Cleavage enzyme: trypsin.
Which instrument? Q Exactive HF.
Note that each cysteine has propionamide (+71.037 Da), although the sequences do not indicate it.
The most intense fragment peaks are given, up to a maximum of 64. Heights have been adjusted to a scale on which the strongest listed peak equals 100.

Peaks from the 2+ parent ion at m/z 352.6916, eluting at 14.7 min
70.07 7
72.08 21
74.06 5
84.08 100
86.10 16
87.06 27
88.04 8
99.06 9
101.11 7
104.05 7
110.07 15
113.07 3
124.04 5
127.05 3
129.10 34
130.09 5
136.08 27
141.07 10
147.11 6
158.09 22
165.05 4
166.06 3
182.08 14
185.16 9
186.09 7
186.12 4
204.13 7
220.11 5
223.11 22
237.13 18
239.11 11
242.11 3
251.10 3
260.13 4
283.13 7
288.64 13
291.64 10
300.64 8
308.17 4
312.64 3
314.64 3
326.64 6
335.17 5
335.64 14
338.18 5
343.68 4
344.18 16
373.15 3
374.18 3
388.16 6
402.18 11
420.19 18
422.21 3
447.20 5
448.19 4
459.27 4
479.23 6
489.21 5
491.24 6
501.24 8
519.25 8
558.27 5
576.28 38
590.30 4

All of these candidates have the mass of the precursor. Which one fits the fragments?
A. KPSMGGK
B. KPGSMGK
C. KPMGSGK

Result: B, KPGSMGK. Matched b and y ions: 7 for A, 9 for B and 7 for C.

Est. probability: 99%
Annotated peaks: 70.07 [immonium P], 84.08 [immonium K-NH3], 101.11 [a1], 104.05 [immonium M], 129.10 [y1-H2O], 130.09 [y1-NH3], 147.11 [y1], 186.12 [y2-H2O], 204.13 [y2], 288.64 [y6++], 335.17 [y3], 343.68 [precursor-H2O++], 344.18 [precursor-NH3++], 422.21 [y4], 479.23 [y5], 501.24 [b5], 558.27 [b6], 576.28 [y6]